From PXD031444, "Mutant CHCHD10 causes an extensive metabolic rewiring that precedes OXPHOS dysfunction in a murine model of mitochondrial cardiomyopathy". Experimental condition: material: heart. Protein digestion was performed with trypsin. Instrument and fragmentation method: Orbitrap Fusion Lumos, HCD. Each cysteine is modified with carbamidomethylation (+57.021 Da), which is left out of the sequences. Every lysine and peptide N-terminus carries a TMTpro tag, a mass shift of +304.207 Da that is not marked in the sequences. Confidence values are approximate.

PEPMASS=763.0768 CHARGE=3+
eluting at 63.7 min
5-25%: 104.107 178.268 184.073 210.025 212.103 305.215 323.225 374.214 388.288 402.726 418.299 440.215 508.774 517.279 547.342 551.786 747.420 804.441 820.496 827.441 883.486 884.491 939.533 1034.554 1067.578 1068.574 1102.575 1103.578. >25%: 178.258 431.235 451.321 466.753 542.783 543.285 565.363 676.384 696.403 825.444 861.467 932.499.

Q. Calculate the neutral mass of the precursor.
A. The m/z less the proton mass (1.00728), all multiplied by 3, is 2286.209 Da.

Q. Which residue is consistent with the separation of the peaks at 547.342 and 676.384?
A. gap=129.042; residue=glutamate (E); residue mass=129.043

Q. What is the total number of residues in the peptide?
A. Length: 16 residues.

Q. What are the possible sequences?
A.
#1 LEEASGATSAQIEMNK (confidence 0.95)
#2 LEEAGSATSAQIEMNK (confidence 0.05)
The order of two neighbouring residues is in doubt.

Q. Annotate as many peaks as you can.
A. 305.215: cleaved tag, 418.299: b1, 451.321: y1, 547.342: b2, 565.363: y2, 676.384: b3, 696.403: y3, 747.420: b4, 825.444: y4

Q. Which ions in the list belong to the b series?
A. b1, b2, b3 and b4.